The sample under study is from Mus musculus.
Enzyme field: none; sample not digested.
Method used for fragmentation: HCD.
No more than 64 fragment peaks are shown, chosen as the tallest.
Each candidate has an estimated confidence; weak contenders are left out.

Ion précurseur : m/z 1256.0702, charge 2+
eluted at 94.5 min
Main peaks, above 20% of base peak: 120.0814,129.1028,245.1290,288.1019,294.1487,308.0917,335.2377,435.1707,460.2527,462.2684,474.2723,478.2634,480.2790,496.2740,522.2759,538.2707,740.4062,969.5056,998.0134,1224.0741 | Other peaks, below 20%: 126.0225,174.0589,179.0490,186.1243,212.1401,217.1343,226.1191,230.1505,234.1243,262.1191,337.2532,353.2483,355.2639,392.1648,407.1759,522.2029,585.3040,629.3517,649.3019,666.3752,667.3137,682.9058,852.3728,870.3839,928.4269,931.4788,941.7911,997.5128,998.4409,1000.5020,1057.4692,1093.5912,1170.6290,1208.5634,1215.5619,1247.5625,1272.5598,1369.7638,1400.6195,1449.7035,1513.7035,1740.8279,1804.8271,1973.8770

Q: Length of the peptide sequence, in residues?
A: It contains 20 residues.

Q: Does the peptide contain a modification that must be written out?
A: Reportable modification: yes; acetylation on the N-terminus and oxidation on M19.

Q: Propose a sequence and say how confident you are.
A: (+42.01)-MNFSGKYQLQSQENFEPFM(+15.99)K
Confidence: 0.99
Other candidates: none

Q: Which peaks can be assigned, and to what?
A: 120.0814 = imm F, 129.1028 = y1-H2O+, 174.0589 = b1+, 230.1505 = y2-CH4SO+, 288.1019 = b2+, 294.1487 = y2+, 392.1648 = PFM(+15.99) internal, 407.1759 = a3+, 435.1707 = b3+, 474.2723 = y4-CH4SO+, 522.2029 = b4+, 538.2707 = y4+, 649.3019 = y5-H2O+, 667.3137 = y5+, 852.3728 = b7-H2O+, 870.3839 = b7+, 928.4269 = y7+, 998.4409 = b8+, 1057.4692 = y8+, 1208.5634 = y10-CH4SO+, 1224.0741 = precursor-CH4SO++, 1247.5625 = precursor-NH3++, 1272.5598 = y10+, 1400.6195 = y11+, 1449.7035 = y12-CH4SO+, 1513.7035 = y12+, 1740.8279 = y14-CH4SO+, 1804.8271 = y14+, 1973.8770 = b16+